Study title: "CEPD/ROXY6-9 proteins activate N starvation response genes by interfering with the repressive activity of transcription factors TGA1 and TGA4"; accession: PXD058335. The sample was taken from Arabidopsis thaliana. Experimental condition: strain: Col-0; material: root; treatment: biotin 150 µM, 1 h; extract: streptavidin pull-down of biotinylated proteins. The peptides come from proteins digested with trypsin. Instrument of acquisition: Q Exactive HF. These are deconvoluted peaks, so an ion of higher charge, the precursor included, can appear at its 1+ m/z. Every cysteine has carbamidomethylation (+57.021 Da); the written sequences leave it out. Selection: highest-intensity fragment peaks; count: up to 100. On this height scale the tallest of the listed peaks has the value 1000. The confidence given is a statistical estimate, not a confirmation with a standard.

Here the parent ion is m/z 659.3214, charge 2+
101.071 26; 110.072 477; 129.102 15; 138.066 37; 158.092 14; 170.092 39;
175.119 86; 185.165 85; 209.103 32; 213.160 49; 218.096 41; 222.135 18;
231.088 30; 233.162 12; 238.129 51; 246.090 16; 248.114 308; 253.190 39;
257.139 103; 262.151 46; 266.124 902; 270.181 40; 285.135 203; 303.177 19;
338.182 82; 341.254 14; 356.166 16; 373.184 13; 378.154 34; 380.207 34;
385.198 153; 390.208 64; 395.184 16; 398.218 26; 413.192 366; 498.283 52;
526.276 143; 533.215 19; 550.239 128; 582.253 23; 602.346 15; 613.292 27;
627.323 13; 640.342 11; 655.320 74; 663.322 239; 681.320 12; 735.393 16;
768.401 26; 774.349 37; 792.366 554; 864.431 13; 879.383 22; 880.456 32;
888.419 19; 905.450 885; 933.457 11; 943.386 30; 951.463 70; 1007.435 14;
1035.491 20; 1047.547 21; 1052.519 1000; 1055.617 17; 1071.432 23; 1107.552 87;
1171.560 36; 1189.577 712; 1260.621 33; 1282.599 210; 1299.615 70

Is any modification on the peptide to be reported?
No, none to report.

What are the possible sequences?
GAHFIELCSQR, very high

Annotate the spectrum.
- 101.071: a2
- 110.072: immonium H
- 158.092: y1-NH3
- 175.119: y1
- 209.103: AH internal
- 238.129: a3
- 248.114: b3-H2O
- 257.139: HF-CO internal
- 266.124: b3
- 285.135: HF internal
- 303.177: y2
- 373.184: y3-NH3
- 385.198: a4
- 390.208: y3
- 395.184: b4-H2O
- 398.218: HFI internal
- 413.192: b4
- 498.283: a5
- 526.276: b5
- 533.215: y4-NH3
- 550.239: y4
- 627.323: a6
- 655.320: b6
- 663.322: y5
- 768.401: b7
- 774.349: y6-H2O
- 792.366: y6
- 888.419: y7-NH3
- 905.450: y7
- 1035.491: y8-NH3
- 1052.519: y8
- 1171.560: y9-H2O
- 1189.577: y9
- 1260.621: y10

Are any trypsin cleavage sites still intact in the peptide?
No.

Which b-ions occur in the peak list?
b3, b4, b5, b6 and b7.